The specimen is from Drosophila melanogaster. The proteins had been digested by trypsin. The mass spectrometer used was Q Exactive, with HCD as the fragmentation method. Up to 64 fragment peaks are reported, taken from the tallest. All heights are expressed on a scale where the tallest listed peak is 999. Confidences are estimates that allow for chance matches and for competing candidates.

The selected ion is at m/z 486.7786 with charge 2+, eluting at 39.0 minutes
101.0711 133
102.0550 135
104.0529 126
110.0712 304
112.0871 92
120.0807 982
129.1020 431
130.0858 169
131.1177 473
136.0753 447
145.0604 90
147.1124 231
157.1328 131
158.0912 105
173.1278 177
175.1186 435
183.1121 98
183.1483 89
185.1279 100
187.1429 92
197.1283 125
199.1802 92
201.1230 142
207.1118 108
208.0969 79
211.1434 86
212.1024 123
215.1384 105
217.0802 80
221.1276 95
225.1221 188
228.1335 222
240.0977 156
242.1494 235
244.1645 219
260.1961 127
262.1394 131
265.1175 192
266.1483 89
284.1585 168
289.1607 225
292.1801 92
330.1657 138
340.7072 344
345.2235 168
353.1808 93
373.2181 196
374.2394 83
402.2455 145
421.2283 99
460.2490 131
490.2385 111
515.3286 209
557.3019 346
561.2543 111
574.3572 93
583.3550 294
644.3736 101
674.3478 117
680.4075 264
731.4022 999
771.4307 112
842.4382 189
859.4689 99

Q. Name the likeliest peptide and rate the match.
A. LQSELLGGR
Assignment confidence: firm, 99%
Alternatives: none in contention

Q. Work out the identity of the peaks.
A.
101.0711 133 Imm-Q
102.0550 135 Imm-E
104.0529 126 none
110.0712 304 none
112.0871 92 Imm-R-NH3
120.0807 982 none
129.1020 431 none
130.0858 169 none
131.1177 473 none
136.0753 447 none
145.0604 90 none
147.1124 231 none
157.1328 131 none
158.0912 105 y1-NH3
173.1278 177 none
175.1186 435 y1
183.1121 98 none
183.1483 89 none
185.1279 100 none
187.1429 92 none
197.1283 125 none
199.1802 92 none
201.1230 142 none
207.1118 108 none
208.0969 79 none
211.1434 86 none
212.1024 123 none
215.1384 105 none
217.0802 80 none
221.1276 95 none
225.1221 188 b2-NH3
228.1335 222 LGG internal
240.0977 156 none
242.1494 235 b2
244.1645 219 none
260.1961 127 none
262.1394 131 none
265.1175 192 none
266.1483 89 none
284.1585 168 none
289.1607 225 y3
292.1801 92 none
330.1657 138 SEL internal
340.7072 344 none
345.2235 168 none
353.1808 93 none
373.2181 196 none
374.2394 83 none
402.2455 145 y4
421.2283 99 y8-H2O++
460.2490 131 none
490.2385 111 none
515.3286 209 y5
557.3019 346 none
561.2543 111 none
574.3572 93 none
583.3550 294 none
644.3736 101 y6
674.3478 117 none
680.4075 264 none
731.4022 999 y7
771.4307 112 none
842.4382 189 y8-NH3
859.4689 99 y8

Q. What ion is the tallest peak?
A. It is y7 at m/z 731.4022: the last 7 residues (SELLGGR), charge 1+.

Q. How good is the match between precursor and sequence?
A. Against the calculated m/z of 486.7773, the error is +2.7 ppm.

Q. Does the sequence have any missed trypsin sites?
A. No, none.